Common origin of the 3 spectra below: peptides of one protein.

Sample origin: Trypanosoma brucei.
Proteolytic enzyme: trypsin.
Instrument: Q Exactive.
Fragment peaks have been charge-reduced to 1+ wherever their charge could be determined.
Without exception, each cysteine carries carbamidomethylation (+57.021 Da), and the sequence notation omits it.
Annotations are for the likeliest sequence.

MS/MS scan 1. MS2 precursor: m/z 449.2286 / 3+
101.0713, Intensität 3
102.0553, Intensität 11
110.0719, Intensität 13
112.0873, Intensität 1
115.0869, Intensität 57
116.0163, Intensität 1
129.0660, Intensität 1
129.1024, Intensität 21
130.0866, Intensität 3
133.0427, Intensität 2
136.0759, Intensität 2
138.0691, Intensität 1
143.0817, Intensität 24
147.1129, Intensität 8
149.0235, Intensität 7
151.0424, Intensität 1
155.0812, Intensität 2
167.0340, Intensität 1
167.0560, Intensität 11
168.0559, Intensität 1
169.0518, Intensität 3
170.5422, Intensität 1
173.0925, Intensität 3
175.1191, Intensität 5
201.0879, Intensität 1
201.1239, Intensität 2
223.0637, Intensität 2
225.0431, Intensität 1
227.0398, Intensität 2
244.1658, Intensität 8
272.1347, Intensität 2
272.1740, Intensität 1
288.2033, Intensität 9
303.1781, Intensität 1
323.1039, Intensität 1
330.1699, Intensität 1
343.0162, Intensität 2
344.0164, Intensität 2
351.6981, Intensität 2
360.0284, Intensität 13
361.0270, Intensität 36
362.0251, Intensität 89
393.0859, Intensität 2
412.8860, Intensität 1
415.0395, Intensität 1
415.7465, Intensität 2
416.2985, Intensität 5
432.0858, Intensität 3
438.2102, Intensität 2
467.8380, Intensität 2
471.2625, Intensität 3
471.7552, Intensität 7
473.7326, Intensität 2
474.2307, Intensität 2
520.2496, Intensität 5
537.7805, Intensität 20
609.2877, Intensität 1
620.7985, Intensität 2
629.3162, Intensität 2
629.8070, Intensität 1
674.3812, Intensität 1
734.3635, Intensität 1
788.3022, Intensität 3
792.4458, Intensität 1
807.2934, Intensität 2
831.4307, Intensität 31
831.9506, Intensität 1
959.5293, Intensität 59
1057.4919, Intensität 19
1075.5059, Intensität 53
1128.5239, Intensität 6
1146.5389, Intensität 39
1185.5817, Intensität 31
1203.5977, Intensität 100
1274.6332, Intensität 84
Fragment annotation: 147.1129 y1; 416.2985 y3; 674.3812 y5; 415.7465 y6++; 959.5293 y7; 537.7805 y8++; 1203.5977 y9; 1274.6332 y10; 143.0817 b2; 129.1024 y1-H2O; 130.0866 y1-NH3; 471.2625 y7-H2O++; 471.7552 y7-NH3++; 1185.5817 y9-H2O; 115.0869 a2; 173.0925 internal-AE-CO; 201.0879 internal-AE; 102.0553 imm(E); 112.0873 imm(R-NH3)
Match: AAEDEREELRK
How sure: 0.99
Other candidates: nothing close

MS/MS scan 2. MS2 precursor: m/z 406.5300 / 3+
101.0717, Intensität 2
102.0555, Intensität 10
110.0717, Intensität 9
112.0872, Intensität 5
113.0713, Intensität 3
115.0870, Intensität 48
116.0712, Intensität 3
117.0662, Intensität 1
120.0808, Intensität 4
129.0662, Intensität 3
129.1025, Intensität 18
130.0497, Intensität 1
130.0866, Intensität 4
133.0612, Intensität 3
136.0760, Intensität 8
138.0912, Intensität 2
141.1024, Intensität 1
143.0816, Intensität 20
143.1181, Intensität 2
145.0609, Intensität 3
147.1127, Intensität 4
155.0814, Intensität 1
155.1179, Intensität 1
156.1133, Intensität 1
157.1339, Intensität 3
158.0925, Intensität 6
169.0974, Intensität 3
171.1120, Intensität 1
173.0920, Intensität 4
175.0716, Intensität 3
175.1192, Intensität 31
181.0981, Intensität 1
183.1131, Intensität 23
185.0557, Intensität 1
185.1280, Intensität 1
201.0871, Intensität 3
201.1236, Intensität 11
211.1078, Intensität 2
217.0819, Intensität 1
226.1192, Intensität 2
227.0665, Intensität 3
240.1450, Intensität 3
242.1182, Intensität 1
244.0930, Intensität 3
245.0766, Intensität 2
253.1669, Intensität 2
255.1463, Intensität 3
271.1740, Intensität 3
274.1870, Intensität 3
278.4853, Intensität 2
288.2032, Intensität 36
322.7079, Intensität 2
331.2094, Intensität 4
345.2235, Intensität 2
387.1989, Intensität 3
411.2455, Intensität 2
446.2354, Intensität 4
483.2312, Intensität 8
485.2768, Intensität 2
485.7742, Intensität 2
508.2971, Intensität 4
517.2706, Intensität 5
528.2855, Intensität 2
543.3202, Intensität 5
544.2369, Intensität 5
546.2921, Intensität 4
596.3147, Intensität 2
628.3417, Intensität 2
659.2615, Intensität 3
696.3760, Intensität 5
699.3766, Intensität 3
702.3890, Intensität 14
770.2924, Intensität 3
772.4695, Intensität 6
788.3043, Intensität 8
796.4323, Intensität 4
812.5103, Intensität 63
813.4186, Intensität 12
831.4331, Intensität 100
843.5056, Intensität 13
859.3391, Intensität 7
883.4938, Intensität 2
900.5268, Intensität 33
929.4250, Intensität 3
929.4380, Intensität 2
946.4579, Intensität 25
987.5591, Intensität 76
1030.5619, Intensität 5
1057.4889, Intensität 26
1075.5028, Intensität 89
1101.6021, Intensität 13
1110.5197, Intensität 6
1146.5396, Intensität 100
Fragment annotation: 175.1192 y1; 288.2032 y2; 546.2921 y4; 702.3890 y5; 831.4331 y6; 946.4579 y7; 1075.5028 y8; 1146.5396 y9; 143.0816 b2; 158.0925 y1-NH3; 271.1740 y2-NH3; 813.4186 y6-H2O; 929.4380 y7-NH3; 1057.4889 y8-H2O; 115.0870 a2; 173.0920 internal-AE-CO; 201.0871 internal-AE; 217.0819 internal-ED-CO; 227.0665 internal-ED-H2O; 245.0766 internal-ED; 544.2369 internal-EREE; 102.0555 imm(E); 112.0872 imm(R-NH3)
Match: AAEDEREELR
How sure: 0.99
Other candidates: nothing close

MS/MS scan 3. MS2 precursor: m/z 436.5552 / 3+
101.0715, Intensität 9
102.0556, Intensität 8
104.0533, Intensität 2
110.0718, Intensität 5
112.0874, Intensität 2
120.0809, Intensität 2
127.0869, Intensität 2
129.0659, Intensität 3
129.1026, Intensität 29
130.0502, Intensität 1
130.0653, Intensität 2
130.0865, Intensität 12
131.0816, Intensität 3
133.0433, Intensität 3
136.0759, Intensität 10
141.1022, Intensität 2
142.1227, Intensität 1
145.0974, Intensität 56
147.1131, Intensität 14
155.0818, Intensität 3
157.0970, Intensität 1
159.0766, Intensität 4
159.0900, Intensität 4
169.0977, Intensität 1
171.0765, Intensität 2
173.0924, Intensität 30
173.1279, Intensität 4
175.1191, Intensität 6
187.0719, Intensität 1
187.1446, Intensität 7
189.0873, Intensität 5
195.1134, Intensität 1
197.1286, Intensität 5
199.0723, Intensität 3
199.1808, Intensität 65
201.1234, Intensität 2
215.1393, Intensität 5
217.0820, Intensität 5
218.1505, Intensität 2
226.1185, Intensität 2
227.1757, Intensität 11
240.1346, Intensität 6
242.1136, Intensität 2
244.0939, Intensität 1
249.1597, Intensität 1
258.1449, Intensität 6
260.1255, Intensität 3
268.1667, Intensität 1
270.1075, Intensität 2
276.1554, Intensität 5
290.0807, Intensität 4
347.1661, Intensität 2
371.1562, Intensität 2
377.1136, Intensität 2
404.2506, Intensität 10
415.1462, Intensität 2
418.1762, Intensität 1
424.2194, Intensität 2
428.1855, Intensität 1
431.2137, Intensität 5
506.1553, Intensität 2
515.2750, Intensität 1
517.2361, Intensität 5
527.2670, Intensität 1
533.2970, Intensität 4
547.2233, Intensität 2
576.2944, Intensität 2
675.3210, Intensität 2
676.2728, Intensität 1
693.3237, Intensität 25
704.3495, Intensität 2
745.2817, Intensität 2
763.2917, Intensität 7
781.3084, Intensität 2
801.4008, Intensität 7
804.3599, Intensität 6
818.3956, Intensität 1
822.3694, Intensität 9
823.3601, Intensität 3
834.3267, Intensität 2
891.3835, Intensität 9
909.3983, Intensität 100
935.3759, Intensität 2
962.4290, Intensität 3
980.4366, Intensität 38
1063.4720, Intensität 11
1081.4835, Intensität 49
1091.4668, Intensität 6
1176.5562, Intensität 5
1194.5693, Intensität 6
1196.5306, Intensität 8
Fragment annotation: 147.1131 y1; 276.1554 y2; 404.2506 y3; 533.2970 y4; 693.3237 y5; 347.1661 y5++; 822.3694 y6; 909.3983 y7; 980.4366 y8; 1081.4835 y9; 1194.5693 y10; 227.1757 b2; 129.1026 y1-H2O; 130.0865 y1-NH3; 258.1449 y2-H2O; 804.3599 y6-H2O; 891.3835 y7-H2O; 962.4290 y8-H2O; 1063.4720 y9-H2O; 1176.5562 y10-H2O; 199.1808 a2; 131.0816 internal-AS-CO; 145.0974 internal-TA-CO; 155.0818 internal-TA-H2O; 159.0766 internal-AS; 173.0924 internal-TA; 187.1446 internal-IT-CO; 189.0873 internal-SE-CO; 197.1286 internal-IT-H2O; 199.0723 internal-SE-H2O; 215.1393 internal-IT; 217.0820 internal-SE; 242.1136 internal-TAS-H2O; 260.1255 internal-TAS; 290.0807 internal-EC; 377.1136 internal-SEC; 418.1762 internal-CEK; 506.1553 internal-SECE; 102.0556 imm(E); 133.0433 imm(C(cam))
Match: IITASECEKEK
How sure: 0.99
Other candidates: nothing close

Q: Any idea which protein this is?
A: Uncharacterized protein (Tb11.02.0350, Q386N5).

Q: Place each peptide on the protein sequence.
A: AAEDEREELR (177-186), AAEDEREELRK (177-187), IITASECEKEK (195-205).

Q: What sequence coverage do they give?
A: 22 of 473 residues, which is 5%.